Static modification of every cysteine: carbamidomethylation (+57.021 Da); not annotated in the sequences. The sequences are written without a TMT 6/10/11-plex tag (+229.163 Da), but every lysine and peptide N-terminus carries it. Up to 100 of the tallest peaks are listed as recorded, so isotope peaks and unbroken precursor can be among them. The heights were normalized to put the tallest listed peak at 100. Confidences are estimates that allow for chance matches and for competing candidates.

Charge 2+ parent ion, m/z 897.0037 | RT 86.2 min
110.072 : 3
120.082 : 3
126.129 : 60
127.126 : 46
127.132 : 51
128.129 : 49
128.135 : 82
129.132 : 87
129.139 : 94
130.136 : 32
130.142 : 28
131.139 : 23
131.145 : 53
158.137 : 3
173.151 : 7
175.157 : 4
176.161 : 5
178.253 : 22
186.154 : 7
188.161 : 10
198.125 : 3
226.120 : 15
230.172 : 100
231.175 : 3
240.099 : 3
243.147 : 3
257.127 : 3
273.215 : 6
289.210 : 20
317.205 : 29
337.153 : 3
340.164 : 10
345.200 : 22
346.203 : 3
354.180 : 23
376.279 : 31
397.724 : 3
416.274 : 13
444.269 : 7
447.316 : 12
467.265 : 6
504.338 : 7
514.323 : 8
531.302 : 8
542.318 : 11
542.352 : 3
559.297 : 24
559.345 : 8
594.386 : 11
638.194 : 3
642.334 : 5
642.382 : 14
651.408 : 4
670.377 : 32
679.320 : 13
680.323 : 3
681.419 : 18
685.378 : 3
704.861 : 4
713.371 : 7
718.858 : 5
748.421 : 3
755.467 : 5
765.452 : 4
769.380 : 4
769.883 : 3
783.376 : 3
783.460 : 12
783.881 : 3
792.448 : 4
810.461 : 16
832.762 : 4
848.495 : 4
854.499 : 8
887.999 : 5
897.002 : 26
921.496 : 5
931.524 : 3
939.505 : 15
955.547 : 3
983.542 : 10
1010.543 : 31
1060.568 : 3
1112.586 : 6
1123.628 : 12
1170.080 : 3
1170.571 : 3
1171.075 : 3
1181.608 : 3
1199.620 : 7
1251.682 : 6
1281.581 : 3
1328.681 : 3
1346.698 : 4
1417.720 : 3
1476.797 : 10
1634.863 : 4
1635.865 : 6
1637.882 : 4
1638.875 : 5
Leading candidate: SPQQIAEESFAK
P(correct): 0.99
Lower-ranked matches: none
Modifications: only the fixed ones; Molecular formula: C74[13C]8H131N17[15N]2O25; Calculated mass: 1791.9773 Da; Explained intensity: 80%; Bond coverage: 10 of 11; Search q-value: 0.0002; Taxon: Desulfitobacterium hafniense; Measured neutral mass: 1791.993 Da; Order not fixed by the main ion series: P2-Q3
Peak labels: 376.28 -> y1, 447.32 -> y2, 594.39 -> y3, 681.42 -> y4, 810.46 -> y5, 939.51 -> y6, 1010.54 -> y7, 1123.63 -> y8, 1251.68 -> y9, 1476.80 -> y11, 317.21 -> b1, 542.32 -> b3, 670.38 -> b4, 783.46 -> b5, 854.50 -> b6, 983.54 -> b7, 1112.59 -> b8, 1199.62 -> b9, 1346.70 -> b10, 1417.72 -> b11, 792.45 -> y5-H2O, 921.50 -> y6-H2O, 765.45 -> b5-H2O, 1181.61 -> b9-H2O, 1328.68 -> b10-H2O, 289.21 -> a1, 514.32 -> a3, 642.38 -> a4, 755.47 -> a5, 955.55 -> a7, 888.00 -> p-H2O(2+), 897.00 -> p(2+), 198.13 -> internal PQ-CO, 226.12 -> internal PQ, 257.13 -> internal QQ, 354.18 -> internal PQQ, 467.27 -> internal PQQI, 120.08 -> Imm-F, 230.17 -> intact tag, 126.13 -> tag reporter, 127.13 -> tag reporter, 127.13 -> tag reporter, 128.13 -> tag reporter, 128.14 -> tag reporter, 129.13 -> tag reporter, 129.14 -> tag reporter, 130.14 -> tag reporter, 130.14 -> tag reporter, 131.14 -> tag reporter, 131.15 -> tag reporter, 231.18 -> intact tag isotope

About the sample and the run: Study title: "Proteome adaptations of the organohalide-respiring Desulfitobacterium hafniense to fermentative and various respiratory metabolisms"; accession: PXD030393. The sample material stems from Desulfitobacterium hafniense DCB-2. Sample conditions: strain: DCB-2; material: cells; extract: OFF-Gel peptide fraction; fraction: 02. The proteins had been digested by trypsin. Run on Orbitrap Fusion Lumos, fragmented with HCD.